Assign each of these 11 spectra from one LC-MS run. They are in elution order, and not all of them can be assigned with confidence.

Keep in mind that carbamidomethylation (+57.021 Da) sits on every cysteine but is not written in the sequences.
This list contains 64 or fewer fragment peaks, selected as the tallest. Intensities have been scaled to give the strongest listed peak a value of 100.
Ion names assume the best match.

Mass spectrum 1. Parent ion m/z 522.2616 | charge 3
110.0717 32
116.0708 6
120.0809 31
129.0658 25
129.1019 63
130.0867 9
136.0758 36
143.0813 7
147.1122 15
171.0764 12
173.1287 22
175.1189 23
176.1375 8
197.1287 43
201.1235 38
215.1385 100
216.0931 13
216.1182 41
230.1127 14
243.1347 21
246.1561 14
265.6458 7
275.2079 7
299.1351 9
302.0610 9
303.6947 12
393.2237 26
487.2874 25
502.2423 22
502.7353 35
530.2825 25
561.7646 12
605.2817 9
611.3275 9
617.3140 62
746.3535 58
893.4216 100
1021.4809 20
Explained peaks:
mz,ion
110.0717,Imm-H
120.0809,Imm-F
173.1287,internal IS-CO
175.1189,y1
201.1235,internal IS
215.1385,a2
230.1127,internal TQ
243.1347,b2
246.1561,y2
265.6458,y4++
393.2237,y3
502.2423,y8-H2O++
502.7353,y8-NH3++
530.2825,y4
561.7646,y9++
605.2817,y10++
617.3140,y5
746.3535,y6
893.4216,y7
1021.4809,y8
ID: EIISTQFESHFAR - 0.99
PTMs: none | Molecular formula: C70H105N19O22 | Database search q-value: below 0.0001

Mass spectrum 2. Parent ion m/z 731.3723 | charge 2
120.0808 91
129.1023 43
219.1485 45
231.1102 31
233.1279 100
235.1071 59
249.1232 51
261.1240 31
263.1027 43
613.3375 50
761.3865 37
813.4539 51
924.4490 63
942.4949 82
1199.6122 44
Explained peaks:
mz,ion
120.0808,Imm-F
235.1071,a2
263.1027,b2
613.3375,y5
813.4539,y7
942.4949,y8
ID: DFGSIESIHSITR - 0.90
PTMs: none | Molecular formula: C63H100N18O22 | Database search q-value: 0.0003

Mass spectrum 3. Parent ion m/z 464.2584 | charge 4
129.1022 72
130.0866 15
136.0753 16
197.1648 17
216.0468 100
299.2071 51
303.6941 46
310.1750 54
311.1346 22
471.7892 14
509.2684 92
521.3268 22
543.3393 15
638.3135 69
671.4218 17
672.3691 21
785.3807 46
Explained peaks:
mz,ion
129.1022,y1-H2O
130.0866,y1-NH3
136.0753,Imm-Y
299.2071,b3
310.1750,y2
509.2684,y4
638.3135,y5
671.4218,b6
672.3691,internal PFKEGL
785.3807,y6
ID: KGLPFKEGLVFEAQYK - 0.90
PTMs: none | Molecular formula: C89H136N20O23 | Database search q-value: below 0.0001

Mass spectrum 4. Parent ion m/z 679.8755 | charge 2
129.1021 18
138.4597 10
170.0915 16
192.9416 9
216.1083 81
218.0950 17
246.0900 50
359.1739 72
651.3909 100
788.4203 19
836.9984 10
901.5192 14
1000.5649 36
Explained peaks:
mz,ion
129.1021,y1-H2O
218.0950,a2
246.0900,b2
359.1739,b3
788.4203,y8
901.5192,y9
1000.5649,y10
ID: NMLVLSNGNLVGK - 0.90
PTMs: none | Molecular formula: C58H103N17O18S | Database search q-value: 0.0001

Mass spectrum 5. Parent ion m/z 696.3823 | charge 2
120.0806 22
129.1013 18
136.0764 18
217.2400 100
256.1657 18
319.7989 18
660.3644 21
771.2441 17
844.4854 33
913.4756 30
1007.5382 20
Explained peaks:
mz,ion
129.1013,y1-H2O
136.0764,Imm-Y
256.1657,b3
660.3644,y6
844.4854,y8
1007.5382,y9
ID: AAIEYALANNLTK - 0.90
PTMs: none | Molecular formula: C62H102N16O20 | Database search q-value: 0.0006

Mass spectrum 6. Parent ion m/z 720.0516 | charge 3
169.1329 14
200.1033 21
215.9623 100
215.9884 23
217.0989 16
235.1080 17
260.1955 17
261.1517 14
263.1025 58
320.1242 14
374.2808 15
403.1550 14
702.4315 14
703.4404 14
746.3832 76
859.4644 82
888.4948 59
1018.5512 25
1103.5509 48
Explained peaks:
mz,ion
374.2808,y3
746.3832,b6
859.4644,b7
1103.5509,y9
ID: KQNLFDLPVNDEIEEVKK - 0.60

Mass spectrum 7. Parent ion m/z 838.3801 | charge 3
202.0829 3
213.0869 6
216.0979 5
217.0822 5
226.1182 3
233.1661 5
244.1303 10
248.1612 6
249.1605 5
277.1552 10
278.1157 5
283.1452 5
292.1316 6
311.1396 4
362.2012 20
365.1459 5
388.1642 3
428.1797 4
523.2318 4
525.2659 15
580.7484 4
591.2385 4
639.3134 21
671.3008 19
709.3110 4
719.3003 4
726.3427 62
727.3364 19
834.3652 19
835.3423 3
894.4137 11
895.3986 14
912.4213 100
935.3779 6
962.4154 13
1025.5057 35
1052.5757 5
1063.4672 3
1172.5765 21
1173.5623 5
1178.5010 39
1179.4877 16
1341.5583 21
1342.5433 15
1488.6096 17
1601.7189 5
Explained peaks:
mz,ion
202.0829,internal SN
213.0869,internal DP
216.0979,internal SQ
217.0822,internal TD
226.1182,b2-H2O
244.1303,b2
248.1612,y2
278.1157,internal NY
283.1452,internal YF-CO
292.1316,internal QY
311.1396,internal YF
362.2012,y3
365.1459,internal SNY
388.1642,internal WSN
428.1797,internal PDSQ
523.2318,b9-H2O++
525.2659,y4
580.7484,b10-H2O++
591.2385,internal PDSQY
639.3134,y5
671.3008,b6
709.3110,y6-NH3
719.3003,internal PDSQYQ
726.3427,y6
834.3652,b7
894.4137,b14++
895.3986,y7-NH3
912.4213,y7
962.4154,b8
1025.5057,y8
1063.4672,b9
1172.5765,y9
1178.5010,b10
1341.5583,b11
1488.6096,b12
1601.7189,b13
ID: KDPDSQYQTDYFIWSNYNTK - 0.99
PTMs: none | Molecular formula: C114H157N27O38 | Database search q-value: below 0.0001

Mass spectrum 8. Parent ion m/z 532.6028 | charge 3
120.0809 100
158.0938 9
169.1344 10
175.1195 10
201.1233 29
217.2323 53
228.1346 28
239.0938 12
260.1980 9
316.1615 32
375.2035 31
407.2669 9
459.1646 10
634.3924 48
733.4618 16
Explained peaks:
mz,ion
120.0809,Imm-F
201.1233,a2
228.1346,internal LN
260.1980,y2
375.2035,internal QFV
407.2669,y3
634.3924,y5
733.4618,y6
ID: IDDDEQFVLNFLK - 0.90
PTMs: none | Molecular formula: C73H110N16O24 | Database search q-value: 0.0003

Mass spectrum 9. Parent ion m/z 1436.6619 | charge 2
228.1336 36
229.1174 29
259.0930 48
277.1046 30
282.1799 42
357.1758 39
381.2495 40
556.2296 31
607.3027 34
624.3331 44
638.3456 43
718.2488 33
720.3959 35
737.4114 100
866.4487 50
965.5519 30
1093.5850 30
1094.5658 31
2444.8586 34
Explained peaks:
mz,ion
228.1336,b2
229.1174,internal EV
259.0930,y2-H2O
277.1046,y2
282.1799,internal PLA
357.1758,b3
381.2495,internal PLAV
624.3331,internal PLAVNE
638.3456,b6
720.3959,b7-NH3
737.4114,b7
1093.5850,b10
ID: NLEPLAVNEIEVIEDSEEQEDTVEE - 0.90
PTMs: none | Molecular formula: C120H190N28O53 | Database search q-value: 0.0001

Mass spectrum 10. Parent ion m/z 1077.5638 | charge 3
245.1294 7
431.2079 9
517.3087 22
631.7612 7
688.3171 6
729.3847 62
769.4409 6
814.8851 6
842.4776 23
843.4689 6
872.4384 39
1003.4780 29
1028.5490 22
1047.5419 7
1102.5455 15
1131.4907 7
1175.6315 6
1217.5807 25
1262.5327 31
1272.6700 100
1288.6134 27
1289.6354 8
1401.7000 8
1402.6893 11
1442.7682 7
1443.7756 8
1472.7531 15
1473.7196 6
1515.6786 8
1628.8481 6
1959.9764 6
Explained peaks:
mz,ion
245.1294,internal MI
431.2079,internal PFW
517.3087,y5
729.3847,y7
769.4409,b7
842.4776,y8
1028.5490,y9
1047.5419,b9
1175.6315,y10
1272.6700,y11
1442.7682,y13
1443.7756,y13 iso1
ID: LGKELDLFMISQEVGQGLPFWLPDGATIR - 0.90
PTMs: none | Molecular formula: C149H232N36O42S | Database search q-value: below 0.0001
Likely also present: IPGQPSDYSEGMIASLLALADVMPTGYHAAR, 3+, precursor 1077.86. Ions: y8 872.4384, y9 1003.4780, y10 1102.5455, b11 1131.4907, b12 1262.5327, y12 1288.6134

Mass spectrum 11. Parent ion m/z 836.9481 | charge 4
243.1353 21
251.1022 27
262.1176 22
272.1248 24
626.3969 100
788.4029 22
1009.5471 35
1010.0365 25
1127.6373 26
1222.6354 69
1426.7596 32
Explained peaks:
mz,ion
262.1176,internal NF
272.1248,b3
626.3969,y5
788.4029,b8
1009.5471,y17++
1127.6373,y9
1222.6354,y21++
ID: EAALAANFIPETVYDTLVEAVHNHLPLLQR - 0.60

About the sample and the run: In terms of species, the sample is from Streptococcus mutans serotype C. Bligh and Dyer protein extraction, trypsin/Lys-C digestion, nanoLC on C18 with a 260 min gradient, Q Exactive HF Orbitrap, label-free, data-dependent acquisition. The protease used was trypsin. What were the spectra measured on? Q Exactive HF.